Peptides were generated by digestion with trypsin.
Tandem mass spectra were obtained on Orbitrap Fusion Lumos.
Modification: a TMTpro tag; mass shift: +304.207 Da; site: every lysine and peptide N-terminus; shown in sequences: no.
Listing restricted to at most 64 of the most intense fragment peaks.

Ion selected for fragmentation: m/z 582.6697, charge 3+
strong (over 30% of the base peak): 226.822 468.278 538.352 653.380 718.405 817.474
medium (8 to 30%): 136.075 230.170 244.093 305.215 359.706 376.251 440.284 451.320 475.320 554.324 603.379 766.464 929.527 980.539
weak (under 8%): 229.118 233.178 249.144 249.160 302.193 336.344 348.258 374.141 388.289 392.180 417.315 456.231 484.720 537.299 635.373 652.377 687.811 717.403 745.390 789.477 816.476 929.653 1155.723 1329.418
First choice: AVQDVYLDSK
ID confidence: 0.99
Also possible: none found
PTMs: only the fixed ones; Formula: C66[13C]14H130N14[15N]4O24; Cleavages seen: 9 of 9; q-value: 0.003; Cleavage: one end was not made by the enzyme; Order taken from the database: none
Fragment matches:
b4+: 718.405
y3+: 653.380
b5+: 817.474
y2+: 538.352
y1+: 451.320
imm. Y: 136.075
b2+: 475.320
b1+: 376.251
y4+: 766.464
b6+: 980.539
tag ion: 305.215
y5+: 929.527
b3+: 603.379
internal-QD: 244.093
y3-H2O+: 635.373
a5+: 789.477
internal-YLD: 392.180
internal-LD: 229.118
a1+: 348.258